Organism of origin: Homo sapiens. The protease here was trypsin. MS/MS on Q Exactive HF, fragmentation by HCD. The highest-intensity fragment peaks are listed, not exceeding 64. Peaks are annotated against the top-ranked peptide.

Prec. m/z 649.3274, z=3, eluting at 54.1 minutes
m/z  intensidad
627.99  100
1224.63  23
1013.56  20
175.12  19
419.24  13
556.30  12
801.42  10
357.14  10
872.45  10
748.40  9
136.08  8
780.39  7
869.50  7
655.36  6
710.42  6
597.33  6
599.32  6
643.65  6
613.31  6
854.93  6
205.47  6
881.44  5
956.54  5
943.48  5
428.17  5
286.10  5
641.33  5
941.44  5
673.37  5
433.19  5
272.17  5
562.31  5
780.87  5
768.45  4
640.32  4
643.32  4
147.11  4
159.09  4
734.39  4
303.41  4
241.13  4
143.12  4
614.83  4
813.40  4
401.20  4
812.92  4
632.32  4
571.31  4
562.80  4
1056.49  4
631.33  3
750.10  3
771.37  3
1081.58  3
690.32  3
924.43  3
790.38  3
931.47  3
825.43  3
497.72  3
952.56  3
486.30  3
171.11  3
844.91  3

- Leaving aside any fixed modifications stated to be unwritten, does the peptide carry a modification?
  Yes; oxidation on M13.

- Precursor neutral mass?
  1944.960 Da, found by subtracting 1.00728 from the m/z and multiplying the difference by 3.

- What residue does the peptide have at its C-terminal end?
  Arginine, symbol R.

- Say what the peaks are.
  175.12 [y1+ +R], 433.19 [y6++], 497.72 [y7++ +E], 780.39 [y12++], 844.91 [y13++ +E], 597.33 [b5+], 710.42 [b6+ +I], 952.56 [b8+ +LE], 1081.58 [b9+ +E], 748.40 [b12++ +ERE], 401.20 [y6-CH4SO++], 771.37 [y12-H2O++], 241.13 [b2-NH3+], 812.92 [b13-H2O++], 813.40 [b13-NH3++], 627.99 [parent-CH4SO+++], 643.32 [parent-H2O+++], 643.65 [parent-NH3+++]

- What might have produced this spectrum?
  TREPLILEEEREM(ox)ER - very strong, 99%

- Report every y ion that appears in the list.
  y1, y6, y7, y12 and y13.